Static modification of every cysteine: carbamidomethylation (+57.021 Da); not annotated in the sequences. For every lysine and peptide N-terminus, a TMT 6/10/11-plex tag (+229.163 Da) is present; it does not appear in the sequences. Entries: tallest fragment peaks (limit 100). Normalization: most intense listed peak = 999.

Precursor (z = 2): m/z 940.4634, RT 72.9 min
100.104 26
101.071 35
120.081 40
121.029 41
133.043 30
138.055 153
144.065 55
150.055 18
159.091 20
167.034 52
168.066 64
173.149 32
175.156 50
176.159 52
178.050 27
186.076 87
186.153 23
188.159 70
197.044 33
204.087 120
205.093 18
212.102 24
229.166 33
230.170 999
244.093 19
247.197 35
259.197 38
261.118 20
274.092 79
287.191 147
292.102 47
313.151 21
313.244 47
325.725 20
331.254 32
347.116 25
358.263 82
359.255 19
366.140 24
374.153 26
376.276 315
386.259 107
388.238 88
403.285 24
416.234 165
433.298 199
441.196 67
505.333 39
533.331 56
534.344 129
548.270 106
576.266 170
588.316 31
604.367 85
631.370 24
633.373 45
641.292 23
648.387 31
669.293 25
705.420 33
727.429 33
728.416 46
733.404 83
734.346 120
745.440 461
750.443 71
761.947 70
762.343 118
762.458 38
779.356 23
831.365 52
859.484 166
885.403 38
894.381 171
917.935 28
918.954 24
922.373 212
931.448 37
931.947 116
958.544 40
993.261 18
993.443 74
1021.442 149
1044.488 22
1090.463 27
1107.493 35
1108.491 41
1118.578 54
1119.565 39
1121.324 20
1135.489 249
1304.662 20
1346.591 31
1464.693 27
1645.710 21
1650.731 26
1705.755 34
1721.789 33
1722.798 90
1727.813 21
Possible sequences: {"GECWCVNPNTGK": 0.99}
Modifications: only the fixed ones
Formula: C74[13C]8H128N20[15N]2O24S2
Mass error: +0.0 ppm
Precursor neutral mass: 1878.912 Da
Ions assigned: 133.043 (immonium C(cam)); 159.091 (immonium W); 212.102 (int NP); 230.170 (whole tag); 259.197 (a1); 287.191 (b1); 313.151 (int PNT); 347.116 (int CW); 358.263 (y1-H2O); 376.276 (y1); 388.238 (a2); 416.234 (b2); 433.298 (y2); 534.344 (y3); 548.270 (a3); 576.266 (b3); 648.387 (y4); 727.429 (y5-H2O); 728.416 (y5-NH3); 734.346 (a4); 745.440 (y5); 762.343 (b4); 859.484 (y6); 894.381 (a5); 922.373 (b5); 931.947 (p-NH3²⁺); 958.544 (y7); 993.443 (a6); 1021.442 (b6); 1107.493 (a7); 1108.491 (a7 isotope); 1118.578 (y8); 1135.489 (b7); 1304.662 (y9); 1346.591 (b9); 1464.693 (y10)

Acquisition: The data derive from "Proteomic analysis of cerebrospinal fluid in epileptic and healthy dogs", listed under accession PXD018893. Species: Canis lupus familiaris. Conditions of this sample: material: cerebrospinal fluid. The proteins had been digested by trypsin. Analysis was carried out on Q Exactive Plus.